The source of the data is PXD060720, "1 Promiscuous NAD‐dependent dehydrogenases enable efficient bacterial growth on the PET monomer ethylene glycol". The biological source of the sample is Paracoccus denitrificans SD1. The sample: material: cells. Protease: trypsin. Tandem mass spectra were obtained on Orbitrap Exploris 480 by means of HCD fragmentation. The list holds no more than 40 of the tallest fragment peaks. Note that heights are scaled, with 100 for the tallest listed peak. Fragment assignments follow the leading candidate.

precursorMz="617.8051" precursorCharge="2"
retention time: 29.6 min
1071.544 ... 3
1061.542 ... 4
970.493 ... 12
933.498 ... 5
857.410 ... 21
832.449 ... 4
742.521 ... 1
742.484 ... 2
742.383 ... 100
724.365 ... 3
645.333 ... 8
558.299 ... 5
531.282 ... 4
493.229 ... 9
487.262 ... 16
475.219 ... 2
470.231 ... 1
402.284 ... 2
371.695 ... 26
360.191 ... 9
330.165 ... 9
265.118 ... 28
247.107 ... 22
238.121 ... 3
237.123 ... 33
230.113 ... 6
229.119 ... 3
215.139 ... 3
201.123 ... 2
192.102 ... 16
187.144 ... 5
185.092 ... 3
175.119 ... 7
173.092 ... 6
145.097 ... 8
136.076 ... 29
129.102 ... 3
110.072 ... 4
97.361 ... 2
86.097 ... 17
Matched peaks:
175.119 y(1) +R
487.262 y(5)
558.299 y(6) +A
645.333 y(7) +S
742.383 y(8) +P
371.695 y(8)++
857.410 y(9) +D
970.493 y(10) +L
1071.544 y(11) +T
265.118 b(2) +YT
493.229 b(4) +LD
470.231 y(5)-NH3
247.107 b(2)-H2O
360.191 b(3)-H2O
475.219 b(4)-H2O
237.123 a(2)
185.092 internal-PS
187.144 internal-TL-CO
201.123 internal-LD-CO
215.139 internal-TL
229.119 internal-LD
330.165 internal-TLD
86.097 imm L/I
136.076 imm Y
ID: YTLDPSAPAGSR (secure)
Modifications: none | Calculated mass: 1233.5990 Da | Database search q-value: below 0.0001 | Protein: 5'-Nucleotidase domain protein (Pden_2882, A1B622) | Location: 443-454 | Protein's organism: Paracoccus denitrificans | Neutral mass: 1233.596 Da